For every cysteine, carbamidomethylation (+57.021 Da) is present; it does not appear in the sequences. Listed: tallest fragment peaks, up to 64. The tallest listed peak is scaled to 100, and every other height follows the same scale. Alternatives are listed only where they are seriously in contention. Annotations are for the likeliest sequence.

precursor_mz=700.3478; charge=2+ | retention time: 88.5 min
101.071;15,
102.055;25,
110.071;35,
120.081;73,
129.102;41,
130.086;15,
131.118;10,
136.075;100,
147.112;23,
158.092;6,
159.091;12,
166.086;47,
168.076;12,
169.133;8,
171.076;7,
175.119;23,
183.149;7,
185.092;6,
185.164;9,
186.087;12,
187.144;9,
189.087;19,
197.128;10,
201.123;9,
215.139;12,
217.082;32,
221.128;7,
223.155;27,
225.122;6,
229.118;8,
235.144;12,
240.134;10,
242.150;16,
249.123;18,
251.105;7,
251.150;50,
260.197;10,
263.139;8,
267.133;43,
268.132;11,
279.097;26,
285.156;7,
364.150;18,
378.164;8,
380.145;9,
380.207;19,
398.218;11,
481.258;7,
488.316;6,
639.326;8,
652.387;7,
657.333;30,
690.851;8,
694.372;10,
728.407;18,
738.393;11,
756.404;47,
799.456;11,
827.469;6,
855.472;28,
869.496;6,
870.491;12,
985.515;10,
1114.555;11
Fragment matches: [(166.086, "y1 +F"), (267.133, "y2 +T"), (251.150, "b2 +HL"), (398.218, "b3 +F"), (657.333, "b6 +TTG"), (756.404, "b7 +V"), (855.472, "b8 +V"), (249.123, "y2-H2O"), (364.150, "y3-H2O"), (380.207, "b3-H2O"), (481.258, "b4-H2O"), (639.326, "b6-H2O"), (738.393, "b7-H2O"), (223.155, "a2"), (728.407, "a7"), (189.087, "int. DT-CO"), (217.082, "int. DT"), (235.144, "int. VY-CO"), (263.139, "int. VY"), (279.097, "int. YD"), (378.164, "int. VYD"), (380.145, "int. YDT"), (110.071, "imm(H)"), (120.081, "imm(F)"), (136.075, "imm(Y)")]
ID: HLFTTGVVYDTF
Confidence: almost certain, 99%
Alternatives: none
Elemental formula: C67H94N14O19 | Precursor mass error: -0.7 ppm | Share of listed intensity explained: 62% | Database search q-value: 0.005 | Protein match: Histone deacetylase 5 (HDAC5, Q9UQL6) | Protein positions: 679-690 | Cleavage: one end was not made by the enzyme | Order not shown by the fragments: H1-L2, T4-G6, Y9-D10

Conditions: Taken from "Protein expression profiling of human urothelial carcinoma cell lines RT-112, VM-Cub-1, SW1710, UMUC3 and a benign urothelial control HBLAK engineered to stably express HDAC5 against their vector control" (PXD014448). The sample material stems from Homo sapiens. Sample details: strain: VM-CUB-1; material: cultured cells; genotype: HDAC5 overexpression (lentiviral); health: urothelial carcinoma; medium: DMEM GlutaMAX with 10% fetal calf serum. The enzyme used for digestion was trypsin. Instrument = Q Exactive; fragmentation = HCD.